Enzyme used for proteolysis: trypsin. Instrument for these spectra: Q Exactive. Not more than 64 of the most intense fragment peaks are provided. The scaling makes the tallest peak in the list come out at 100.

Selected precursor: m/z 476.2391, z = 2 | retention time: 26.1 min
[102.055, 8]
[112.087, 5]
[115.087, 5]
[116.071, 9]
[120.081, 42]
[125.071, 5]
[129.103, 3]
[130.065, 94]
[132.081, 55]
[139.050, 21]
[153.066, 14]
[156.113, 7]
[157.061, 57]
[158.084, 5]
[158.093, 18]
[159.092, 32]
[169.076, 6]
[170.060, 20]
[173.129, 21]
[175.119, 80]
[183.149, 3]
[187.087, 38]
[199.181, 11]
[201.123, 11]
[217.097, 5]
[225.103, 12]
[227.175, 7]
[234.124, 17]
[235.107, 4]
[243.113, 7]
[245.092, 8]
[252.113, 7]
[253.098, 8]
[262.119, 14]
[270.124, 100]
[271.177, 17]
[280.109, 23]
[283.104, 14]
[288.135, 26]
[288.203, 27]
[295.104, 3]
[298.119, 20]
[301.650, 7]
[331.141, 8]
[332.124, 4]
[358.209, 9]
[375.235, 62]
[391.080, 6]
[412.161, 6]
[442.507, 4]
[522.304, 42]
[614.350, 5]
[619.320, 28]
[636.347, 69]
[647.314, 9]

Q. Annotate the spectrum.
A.
* 175.119 = y1
* 288.203 = y2
* 375.235 = y3
* 522.304 = y4
* 636.347 = y5
* 158.093 = y1-NH3
* 271.177 = y2-NH3
* 358.209 = y3-NH3
* 619.320 = y5-NH3
* 298.119 = b2-H2O
* 412.161 = b3-H2O
* 102.055 = a1
* 288.135 = a2
* 173.129 = internal SL-CO
* 201.123 = internal SL
* 217.097 = internal FS-H2O
* 234.124 = internal NF-CO
* 235.107 = internal FS
* 262.119 = internal NF
* 112.087 = imm(R-NH3)
* 120.081 = imm(F)
* 159.092 = imm(W)

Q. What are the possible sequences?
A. EWNFSLR (confidence 98%)

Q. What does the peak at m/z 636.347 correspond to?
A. Ion y5 is the peak at m/z 636.347: the last 5 residues (NFSLR), charge 1+.

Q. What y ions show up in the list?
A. y1, y2, y3, y4 and y5.

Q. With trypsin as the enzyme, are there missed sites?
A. None were missed.